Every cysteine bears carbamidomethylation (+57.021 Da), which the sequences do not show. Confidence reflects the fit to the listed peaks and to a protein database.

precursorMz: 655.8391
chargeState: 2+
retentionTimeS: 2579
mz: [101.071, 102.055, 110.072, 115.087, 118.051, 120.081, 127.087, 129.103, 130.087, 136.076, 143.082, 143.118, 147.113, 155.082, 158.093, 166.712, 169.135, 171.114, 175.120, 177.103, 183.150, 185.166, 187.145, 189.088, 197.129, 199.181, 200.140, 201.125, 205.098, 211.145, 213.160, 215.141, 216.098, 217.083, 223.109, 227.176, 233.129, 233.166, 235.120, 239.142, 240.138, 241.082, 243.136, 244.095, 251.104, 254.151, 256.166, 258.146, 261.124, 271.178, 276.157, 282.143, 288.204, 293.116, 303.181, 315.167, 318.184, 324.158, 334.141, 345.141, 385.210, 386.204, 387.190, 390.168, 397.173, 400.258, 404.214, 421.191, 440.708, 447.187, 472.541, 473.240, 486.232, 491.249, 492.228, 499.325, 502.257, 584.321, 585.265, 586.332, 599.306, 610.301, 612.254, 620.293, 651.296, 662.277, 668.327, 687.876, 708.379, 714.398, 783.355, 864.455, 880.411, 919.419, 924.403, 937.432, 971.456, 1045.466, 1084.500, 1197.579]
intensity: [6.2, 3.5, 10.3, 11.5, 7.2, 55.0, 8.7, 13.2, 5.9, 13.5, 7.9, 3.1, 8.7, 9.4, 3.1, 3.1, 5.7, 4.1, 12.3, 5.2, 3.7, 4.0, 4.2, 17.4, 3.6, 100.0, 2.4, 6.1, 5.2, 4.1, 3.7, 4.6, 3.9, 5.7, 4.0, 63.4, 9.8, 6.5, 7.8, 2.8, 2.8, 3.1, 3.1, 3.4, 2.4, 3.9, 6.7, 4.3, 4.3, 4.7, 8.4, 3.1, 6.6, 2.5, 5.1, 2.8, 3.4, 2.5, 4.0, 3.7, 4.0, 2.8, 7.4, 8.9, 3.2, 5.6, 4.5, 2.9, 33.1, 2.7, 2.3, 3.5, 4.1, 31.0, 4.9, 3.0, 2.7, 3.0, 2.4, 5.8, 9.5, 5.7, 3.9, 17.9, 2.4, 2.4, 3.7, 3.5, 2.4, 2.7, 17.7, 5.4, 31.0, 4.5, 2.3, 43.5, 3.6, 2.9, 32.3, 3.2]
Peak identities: {"y1 +K": 147.113, "y2 +E": 276.157, "y3 +Q": 404.214, "y4 +S": 491.249, "y5 +E": 620.293, "y6 +Y": 783.355, "y7 +P": 880.411, "y7++": 440.708, "y8 +G": 937.432, "y9 +F": 1084.500, "y10 +L": 1197.579, "b2 +LL": 227.176, "y1-H2O": 129.103, "y1-NH3": 130.087, "y2-H2O": 258.146, "y3-H2O": 386.204, "y3-NH3": 387.190, "y4-H2O": 473.240, "y8-H2O": 919.419, "a2": 199.181, "int GP-CO": 127.087, "int GP": 155.082, "int FG-CO": 177.103, "int ES-CO": 189.088, "int FG": 205.098, "int SQ": 216.098, "int ES": 217.083, "int PY-CO": 233.129, "int PY": 261.124, "int YE": 293.116, "int LFG": 318.184, "int ESQ": 345.141, "int PYE": 390.168, "int GPYE": 447.187, "imm. Q": 101.071, "imm. E": 102.055, "imm. F": 120.081, "imm. Y": 136.076}
Candidates, best first:
1) LLFGPYESQEK	firm, 99%
Calculated mass: 1309.6554 Da
Precursor error: +6.3 ppm
Explained intensity: 69%
Backbone bonds with an ion: 10 of 10
Protein: Dimethylglycine dehydrogenase, mitochondrial (DMGDH, Q9UI17)
Taxon: Homo sapiens
Neutral mass: 1309.664 Da
Order not shown by the fragments: none

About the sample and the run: Sample species: Homo sapiens. Recorded for this sample: clinical group: histologically normal; time: adult; material: liver; extract: basic reversed-phase peptide fractionation; method: basic reversed-phase fractionation, LTQ Orbitrap Velos; fraction: 03. Fragmentation technique: HCD.